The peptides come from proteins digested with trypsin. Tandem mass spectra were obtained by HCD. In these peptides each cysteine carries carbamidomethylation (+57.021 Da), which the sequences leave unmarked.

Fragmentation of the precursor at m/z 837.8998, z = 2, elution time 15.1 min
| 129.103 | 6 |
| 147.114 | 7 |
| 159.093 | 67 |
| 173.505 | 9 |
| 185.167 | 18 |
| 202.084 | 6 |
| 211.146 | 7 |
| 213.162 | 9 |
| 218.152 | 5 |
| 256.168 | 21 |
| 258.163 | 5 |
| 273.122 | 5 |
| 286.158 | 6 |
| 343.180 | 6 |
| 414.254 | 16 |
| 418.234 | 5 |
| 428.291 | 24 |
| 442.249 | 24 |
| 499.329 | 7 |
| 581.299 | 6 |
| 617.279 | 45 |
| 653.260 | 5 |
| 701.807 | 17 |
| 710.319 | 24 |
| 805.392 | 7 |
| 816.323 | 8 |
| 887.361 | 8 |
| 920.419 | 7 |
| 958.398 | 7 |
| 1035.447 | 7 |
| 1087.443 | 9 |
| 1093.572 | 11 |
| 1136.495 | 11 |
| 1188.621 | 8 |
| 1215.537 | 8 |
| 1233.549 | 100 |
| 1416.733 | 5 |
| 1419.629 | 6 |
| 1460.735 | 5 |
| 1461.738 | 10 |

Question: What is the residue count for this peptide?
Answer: A total of 15 residues.

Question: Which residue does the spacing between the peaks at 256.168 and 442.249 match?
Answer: For a gap of 186.081, the match is tryptophan (W), with residue mass 186.079.

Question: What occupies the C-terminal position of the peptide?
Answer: Lysine (K)

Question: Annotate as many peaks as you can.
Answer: y1 147.114; y4 418.234; y5 581.299; y7 805.392; y8 920.419; y9 1035.447; y10 1136.495; y11 1233.549; y11++ 617.279; y12 1419.629; y12++ 710.319; b3 256.168; b4 442.249; y11-H2O 1215.537; y12-NH3++ 701.807; a2 129.103; a4 414.254; VW-CO internal 258.163; VW internal 286.158; GVW internal 343.180; PTDDSH internal 653.260; imm W 159.093

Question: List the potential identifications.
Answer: VGVWPTDDSHYAAEK - 98%

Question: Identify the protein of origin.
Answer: Glucan 1,3-beta-glucosidase (BGL2, P15703), residues 87 to 101.